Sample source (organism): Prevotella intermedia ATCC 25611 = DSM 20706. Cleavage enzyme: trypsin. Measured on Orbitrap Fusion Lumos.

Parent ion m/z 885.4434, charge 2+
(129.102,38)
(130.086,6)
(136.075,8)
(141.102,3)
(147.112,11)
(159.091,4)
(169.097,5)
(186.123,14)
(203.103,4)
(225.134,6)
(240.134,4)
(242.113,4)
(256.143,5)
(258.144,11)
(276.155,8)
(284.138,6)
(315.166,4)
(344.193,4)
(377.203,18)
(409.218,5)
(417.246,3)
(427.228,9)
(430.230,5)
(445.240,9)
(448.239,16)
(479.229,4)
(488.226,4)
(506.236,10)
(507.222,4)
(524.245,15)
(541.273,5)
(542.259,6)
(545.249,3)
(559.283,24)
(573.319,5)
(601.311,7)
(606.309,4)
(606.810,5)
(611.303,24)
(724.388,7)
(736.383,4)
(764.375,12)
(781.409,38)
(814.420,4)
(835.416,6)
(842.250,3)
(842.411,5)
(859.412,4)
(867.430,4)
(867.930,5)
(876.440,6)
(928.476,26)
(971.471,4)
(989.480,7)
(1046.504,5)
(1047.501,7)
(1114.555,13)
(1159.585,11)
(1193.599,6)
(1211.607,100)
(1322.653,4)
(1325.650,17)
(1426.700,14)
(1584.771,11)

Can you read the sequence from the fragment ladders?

Precursor record: m/z 885.4434 | charge 2+ | neutral mass 1768.872 Da.

y ladder, read from the C-terminal end, beginning with water plus a proton (19.018):
y1 147.112: +128.094 = K
y2 276.155: +129.043 = E
y3 377.203: +101.048 = T
y4 448.239: +71.036 = A
y5 611.303: +163.064 = Y
y6 724.388: +113.085 = L/I
y7 781.409: +57.021 = G
y8 928.476: +147.067 = F
y9 1114.555: +186.079 = W
y10 1211.607: +97.052 = P
y11 1325.650: +114.043 = N
y12 1426.700: +101.050 = T
y14 1584.771: +158.071 = a gap, perhaps A + S, or G + T
From the last y ion to the intact peptide (MH+): 185.11 = a gap, perhaps G + K

b series from the N-terminal end, starting value H+ (1.007):
b2 186.123: +185.116 = a gap, perhaps G + K
b4 344.193: +158.070 = a gap, perhaps A + S, or G + T
b5 445.240: +101.047 = T
b6 559.283: +114.043 = N
b8 842.411: +283.128 = a gap, perhaps P + W
b9 989.480: +147.069 = F
b10 1046.504: +57.024 = G
b11 1159.585: +113.081 = L/I
b12 1322.653: +163.068 = Y

Combined: [185.116 Da][158.070 Da]TNPWFGLYATEK. These steps give only the mass of each gap. L stands for leucine or isoleucine, which have the same mass.

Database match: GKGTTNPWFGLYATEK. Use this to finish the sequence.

GK weighs 185.116, for the gap of 185.116.
GT weighs 158.069, for the gap of 158.070.
Its calculated mass is 1768.878 Da, and the precursor gives 1768.872.

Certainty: 99%
Labelled peaks:
ion	m/z
y1-H2O	129.102
y1-NH3	130.086
imm(Y)	136.075
y1	147.112
imm(W)	159.091
b2-NH3	169.097
b2	186.123
int TT	203.103
b3-H2O	225.134
int PW-CO	256.143
y2-H2O	258.144
y2	276.155
int PW	284.138
b4	344.193
y3	377.203
a5	417.246
b5-H2O	427.228
y4-H2O	430.230
b5	445.240
y4	448.239
int PWFG	488.226
b6-H2O	541.273
b6-NH3	542.259
int NPWF	545.249
b6	559.283
int PWFGL	601.311
y10++	606.309
y10++ iso1	606.810
y5	611.303
y6	724.388
y13++	764.375
y7	781.409
a8	814.420
b8	842.411
precursor-H2O++	876.440
y8	928.476
b9-H2O	971.471
b9	989.480
b10	1046.504
y9	1114.555
b11	1159.585
y10-H2O	1193.599
y10	1211.607
b12	1322.653
y11	1325.650
y12	1426.700
y14	1584.771